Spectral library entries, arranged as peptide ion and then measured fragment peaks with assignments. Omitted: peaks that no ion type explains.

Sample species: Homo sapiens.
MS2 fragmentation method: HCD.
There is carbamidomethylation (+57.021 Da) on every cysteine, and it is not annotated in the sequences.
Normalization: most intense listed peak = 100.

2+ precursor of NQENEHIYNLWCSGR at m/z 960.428
1. 136.076 [2] (Y immonium)
2. 159.092 [3] (W immonium)
3. 175.119 [7] (y1)
4. 226.082 [7] (b2-NH3)
5. 232.140 [4] (y2)
6. 243.109 [22] (b2)
7. 319.172 [3] (y3)
8. 355.125 [4] (b3-NH3)
9. 372.152 [7] (b3)
10. 479.205 [20] (y4)
11. 615.236 [4] (b5)
12. 653.313 [5] (y10 2+)
13. 653.810 [6] (y10 2+ iso1)
14. 665.283 [29] (y5)
15. 724.297 [13] (a6)
16. 752.296 [37] (b6)
17. 778.367 [17] (y6)
18. 830.363 [13] (y13-H2O 2+)
19. 839.376 [17] (y13 2+)
20. 848.359 [6] (b7-NH3)
21. 865.378 [24] (b7)
22. 892.412 [35] (y7)
23. 894.896 [6] (y14-NH3 2+)
24. 951.916 [67] (precursor-NH3 2+)
25. 1028.440 [6] (b8)
26. 1055.472 [100] (y8)
27. 1168.558 [55] (y9)
28. 1305.611 [51] (y10)
29. 1434.650 [13] (y11)
30. 1548.703 [7] (y12)
31. 1549.705 [13] (y12 iso1)
32. 1677.740 [12] (y13)
Confidence: 99%

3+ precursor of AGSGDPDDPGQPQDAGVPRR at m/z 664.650
1. 101.072 [5] (a2)
2. 129.066 [5] (b2)
3. 145.061 [5] (internal GS)
4. 175.119 [5] (y1)
5. 188.103 [3] (a3)
6. 198.087 [3] (b3-H2O)
7. 213.087 [3] (internal DP)
8. 216.098 [6] (b3)
9. 255.108 [3] (b4-H2O)
10. 260.088 [8] (internal SGD)
11. 283.141 [3] (internal PGQ)
12. 317.109 [5] (internal GSGD)
13. 328.114 [7] (internal DPD)
14. 328.203 [3] (y6 2+)
15. 370.136 [9] (b5-H2O)
16. 388.147 [11] (b5)
17. 498.273 [10] (y9 2+)
18. 623.277 [3] (internal PGQPQD)
19. 630.829 [4] (y12-NH3 2+)
20. 639.339 [100] (y12 2+)
21. 655.398 [10] (y6)
22. 658.640 [3] (precursor-H2O 3+)
23. 696.853 [13] (y13 2+)
24. 754.366 [6] (y14 2+)
25. 794.384 [3] (y15-NH3 2+)
26. 802.893 [60] (y15 2+)
27. 860.408 [3] (y16 2+)
28. 860.903 [3] (y16 2+ iso1)
29. 888.920 [5] (y17 2+)
30. 978.520 [3] (y9-NH3)
31. 995.540 [3] (y9)
Confidence: 90%

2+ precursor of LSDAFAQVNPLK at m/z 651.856
1. 101.072 [12] (Q immonium)
2. 120.081 [99] (F immonium)
3. 129.103 [45] (y1-H2O)
4. 130.086 [25] (y1-NH3)
5. 147.113 [60] (y1)
6. 159.077 [12] (internal DA-CO)
7. 173.128 [50] (a2)
8. 183.113 [12] (b2-H2O)
9. 183.150 [20] (internal PL-CO)
10. 187.072 [12] (internal DA)
11. 200.103 [12] (internal AQ)
12. 200.140 [6] (internal QV-CO)
13. 201.123 [62] (b2)
14. 211.145 [13] (internal PL)
15. 214.119 [6] (internal VN)
16. 219.113 [7] (internal AF)
17. 228.134 [7] (internal QV)
18. 260.198 [13] (y2)
19. 274.104 [25] (internal SDA)
20. 290.149 [33] (internal AFA)
21. 298.141 [33] (b3-H2O)
22. 316.151 [59] (b3)
23. 334.139 [6] (internal DAF)
24. 357.250 [60] (y3)
25. 359.192 [14] (a4)
26. 387.188 [20] (b4)
27. 421.172 [11] (internal SDAF)
28. 471.292 [35] (y4)
29. 570.357 [21] (y5)
30. 681.397 [7] (y6-NH3)
31. 698.423 [32] (y6)
32. 769.458 [100] (y7)
33. 916.528 [76] (y8)
34. 987.569 [23] (y9)
35. 1102.590 [36] (y10)
36. 1189.626 [24] (y11)
Confidence: 99%

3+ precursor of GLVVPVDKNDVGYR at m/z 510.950
1. 136.076 [7] (Y immonium)
2. 143.118 [29] (a2)
3. 169.133 [25] (internal VP-CO)
4. 171.113 [22] (b2)
5. 171.149 [12] (internal VV-CO)
6. 175.119 [6] (y1)
7. 197.128 [14] (internal VP)
8. 199.144 [3] (internal VV)
9. 244.129 [4] (internal DK)
10. 270.181 [38] (b3)
11. 312.155 [11] (internal PVD)
12. 395.204 [15] (y3)
13. 426.223 [3] (y7 2+)
14. 440.250 [4] (internal PVDK)
15. 473.201 [1] (internal DKND)
16. 483.736 [13] (y8 2+)
17. 494.272 [26] (y4)
18. 533.269 [12] (y9 2+)
19. 572.791 [3] (y10-H2O 2+)
20. 573.284 [7] (y10-NH3 2+)
21. 581.796 [100] (y10 2+)
22. 609.301 [8] (y5)
23. 631.329 [14] (y11 2+)
24. 669.322 [8] (internal PVDKND)
25. 680.857 [2] (y12 2+)
26. 723.343 [20] (y6)
27. 851.436 [14] (y7)
28. 949.434 [3] (y8-NH3)
29. 966.462 [36] (y8)
30. 1065.526 [12] (y9)
31. 1162.581 [9] (y10)
Confidence: 90%